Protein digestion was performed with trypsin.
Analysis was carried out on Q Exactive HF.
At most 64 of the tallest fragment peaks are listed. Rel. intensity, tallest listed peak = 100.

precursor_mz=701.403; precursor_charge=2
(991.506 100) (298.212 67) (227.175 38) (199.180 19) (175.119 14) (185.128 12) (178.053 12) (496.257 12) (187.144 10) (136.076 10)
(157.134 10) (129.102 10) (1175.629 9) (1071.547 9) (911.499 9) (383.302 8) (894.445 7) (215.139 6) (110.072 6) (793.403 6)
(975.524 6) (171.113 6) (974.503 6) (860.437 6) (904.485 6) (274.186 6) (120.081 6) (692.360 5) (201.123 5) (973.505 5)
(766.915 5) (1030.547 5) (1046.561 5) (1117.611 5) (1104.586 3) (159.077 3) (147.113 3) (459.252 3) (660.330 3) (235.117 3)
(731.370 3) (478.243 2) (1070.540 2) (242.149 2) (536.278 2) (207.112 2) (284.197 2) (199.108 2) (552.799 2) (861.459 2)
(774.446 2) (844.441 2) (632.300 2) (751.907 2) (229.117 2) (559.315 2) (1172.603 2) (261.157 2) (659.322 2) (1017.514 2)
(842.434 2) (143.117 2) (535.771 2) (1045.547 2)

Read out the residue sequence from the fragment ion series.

The precursor's neutral mass is 1400.791 Da, given m/z 701.403 and charge 2+.

y ladder from the C-terminus, baseline water + proton = 19.018:
y1 175.119: +156.101 = R
y2 274.186: +99.067 = V
y? 692.360: +418.174 = a gap, not read here
y? 793.403: +101.043 = T
y? 894.445: +101.042 = T
y? 991.506: +97.061 = P
y? 1104.586: +113.080 = L/I
y? 1175.629: +71.043 = A
From the final y ion to the full peptide (MH+): 226.17 = possibly L/I + L/I

b ions in order from the N-terminus, measured from a proton (1.007):
b2 227.175: +226.168 = possibly L/I + L/I
b3 298.212: +71.037 = A

So far the sequence reads [gap 226.168]ALPTT[gap 418.174]VR, with masses in place of the unread parts. L = Leu or Ile.

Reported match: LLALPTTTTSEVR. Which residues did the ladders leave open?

226.168 = LL (calculated 226.168)
418.174 = TTSE (calculated 418.170)
Total: 1400.787 Da calculated, 1400.791 Da from the precursor.

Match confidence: 99%
Fragment ions:
157.134  internal LA-CO
171.113  internal PT-CO
175.119  y1
185.128  internal LA
199.108  internal PT
199.180  a2
201.123  internal EV-CO
227.175  b2
229.117  internal EV
274.186  y2
298.212  b3
496.257  y9 2+
552.799  y10 2+
692.360  y6
793.403  y7
894.445  y8
973.505  y9-H2O
974.503  y9-H2O iso1
991.506  y9
1104.586  y10
1175.629  y11